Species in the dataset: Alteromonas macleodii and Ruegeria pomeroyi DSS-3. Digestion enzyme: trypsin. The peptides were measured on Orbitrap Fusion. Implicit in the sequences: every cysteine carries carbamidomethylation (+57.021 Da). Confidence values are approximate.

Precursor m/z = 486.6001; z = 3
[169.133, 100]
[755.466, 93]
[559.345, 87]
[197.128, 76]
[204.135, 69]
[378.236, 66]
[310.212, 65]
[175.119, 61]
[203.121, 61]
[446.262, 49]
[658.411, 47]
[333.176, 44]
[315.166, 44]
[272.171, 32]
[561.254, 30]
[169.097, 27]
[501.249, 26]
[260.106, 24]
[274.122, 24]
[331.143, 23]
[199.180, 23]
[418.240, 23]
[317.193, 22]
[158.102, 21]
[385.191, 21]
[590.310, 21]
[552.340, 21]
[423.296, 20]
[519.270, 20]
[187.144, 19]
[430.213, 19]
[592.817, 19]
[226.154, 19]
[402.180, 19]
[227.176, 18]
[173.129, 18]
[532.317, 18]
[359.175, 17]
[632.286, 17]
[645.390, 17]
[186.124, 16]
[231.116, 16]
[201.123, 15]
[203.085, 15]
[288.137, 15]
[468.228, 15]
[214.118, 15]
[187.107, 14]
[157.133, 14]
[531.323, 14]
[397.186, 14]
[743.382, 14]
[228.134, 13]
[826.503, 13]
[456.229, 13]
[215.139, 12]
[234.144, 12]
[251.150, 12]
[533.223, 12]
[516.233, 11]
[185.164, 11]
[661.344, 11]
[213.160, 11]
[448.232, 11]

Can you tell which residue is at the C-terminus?
K (lysine).

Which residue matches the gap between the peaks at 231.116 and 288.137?
Delta = 57.021; match: glycine (G) (residue mass 57.021).

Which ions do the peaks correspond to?
204.135	y2 +GK
333.176	y3 +E
446.262	y4 +L
559.345	y5 +L
658.411	y6 +V
755.466	y7 +P
378.236	y7^2+
826.503	y8 +A
231.116	b2 +MV
288.137	b3 +G
359.175	b4 +A
561.254	b6 +MA
632.286	b7 +A
186.124	y2-H2O
187.107	y2-NH3
315.166	y3-H2O
203.121	a2
214.118	internal AAA
228.134	internal VGA
260.106	internal GAM
274.122	internal AMA
310.212	internal PVL
331.143	internal GAMA
423.296	internal PVLL
552.340	internal PVLLE

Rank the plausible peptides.
- MVGAMAAAPVLLEGK	very strong, 99%

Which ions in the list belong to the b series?
b2, b3, b4, b6 and b7.

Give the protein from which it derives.
Fatty oxidation complex, alpha subunit (fabJ-1, Q5LPC8, Ruegeria pomeroyi), residues 169 to 183.

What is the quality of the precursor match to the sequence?
The deviation from the calculated m/z of 486.6000 is +0.2 ppm.

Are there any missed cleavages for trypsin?
None present.